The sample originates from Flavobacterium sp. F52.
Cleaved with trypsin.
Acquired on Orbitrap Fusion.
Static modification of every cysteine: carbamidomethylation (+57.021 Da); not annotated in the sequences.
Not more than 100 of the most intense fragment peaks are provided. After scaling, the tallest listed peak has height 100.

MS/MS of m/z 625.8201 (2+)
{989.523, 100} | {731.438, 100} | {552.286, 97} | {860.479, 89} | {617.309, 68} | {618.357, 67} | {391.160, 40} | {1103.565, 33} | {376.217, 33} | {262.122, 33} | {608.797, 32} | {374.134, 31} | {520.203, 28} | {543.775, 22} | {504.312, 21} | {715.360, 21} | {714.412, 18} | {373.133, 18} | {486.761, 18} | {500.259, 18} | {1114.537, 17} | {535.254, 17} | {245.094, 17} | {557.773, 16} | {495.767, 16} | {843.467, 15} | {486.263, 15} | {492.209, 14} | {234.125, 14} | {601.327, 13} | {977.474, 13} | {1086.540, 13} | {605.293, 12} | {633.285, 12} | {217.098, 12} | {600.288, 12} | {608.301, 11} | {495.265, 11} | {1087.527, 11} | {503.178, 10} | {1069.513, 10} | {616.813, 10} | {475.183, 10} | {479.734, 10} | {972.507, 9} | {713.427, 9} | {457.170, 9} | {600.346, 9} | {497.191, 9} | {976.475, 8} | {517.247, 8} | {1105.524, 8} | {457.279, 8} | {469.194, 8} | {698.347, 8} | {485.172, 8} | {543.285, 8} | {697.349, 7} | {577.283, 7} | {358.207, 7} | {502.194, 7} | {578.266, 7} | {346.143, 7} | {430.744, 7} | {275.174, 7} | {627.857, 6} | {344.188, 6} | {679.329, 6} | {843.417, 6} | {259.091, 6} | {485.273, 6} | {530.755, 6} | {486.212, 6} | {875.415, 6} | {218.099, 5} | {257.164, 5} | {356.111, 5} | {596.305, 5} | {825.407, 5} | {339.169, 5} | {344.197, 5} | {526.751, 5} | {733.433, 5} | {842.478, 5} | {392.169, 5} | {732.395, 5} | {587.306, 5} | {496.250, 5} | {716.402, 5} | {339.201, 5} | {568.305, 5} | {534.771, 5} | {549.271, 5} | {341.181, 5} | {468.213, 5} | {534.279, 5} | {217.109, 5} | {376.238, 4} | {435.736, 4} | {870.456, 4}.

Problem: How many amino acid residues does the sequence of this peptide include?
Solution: 10 amino acid residues.

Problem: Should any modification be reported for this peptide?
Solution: No, there is none to report.

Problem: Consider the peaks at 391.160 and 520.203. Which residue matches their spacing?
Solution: Here the gap is 129.043, a match for glutamate (E) with its residue mass of 129.043.

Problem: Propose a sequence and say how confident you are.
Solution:
1) FNEELNKTQK [very strong]

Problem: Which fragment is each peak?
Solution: 234.125 a2, 245.094 b2-NH3, 259.091 internal-EE, 275.174 y2, 358.207 y3-H2O, 373.133 internal-NEE, 374.134 b3-NH3, 376.217 y3, 391.160 b3, 430.744 y7²⁺, 457.279 internal-LNKT, 479.734 b8-H2O²⁺, 485.273 internal-ELNK, 486.263 y8-H2O²⁺, 486.761 y8-H2O²⁺ 13C, 492.209 a4, 495.265 y8²⁺, 502.194 b4-H2O, 503.178 b4-NH3, 504.312 y4, 520.203 b4, 543.285 y9-H2O²⁺, 552.286 y9²⁺, 600.346 y5-H2O, 601.327 y5-NH3, 605.293 a5, 616.813 precursor-H2O²⁺, 617.309 precursor-NH3²⁺, 618.357 y5, 633.285 b5, 713.427 y6-H2O, 714.412 y6-NH3, 731.438 y6, 842.478 y7-H2O, 860.479 y7, 875.415 b7, 976.475 b8, 989.523 y8, 1103.565 y9

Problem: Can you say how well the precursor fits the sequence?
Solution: The calculated value is m/z 625.8224, and the resulting error is -3.7 ppm.

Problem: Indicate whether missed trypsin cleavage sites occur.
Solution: 1, located after K7.

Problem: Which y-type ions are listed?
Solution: y2, y3, y4, y5, y6, y7, y8 and y9.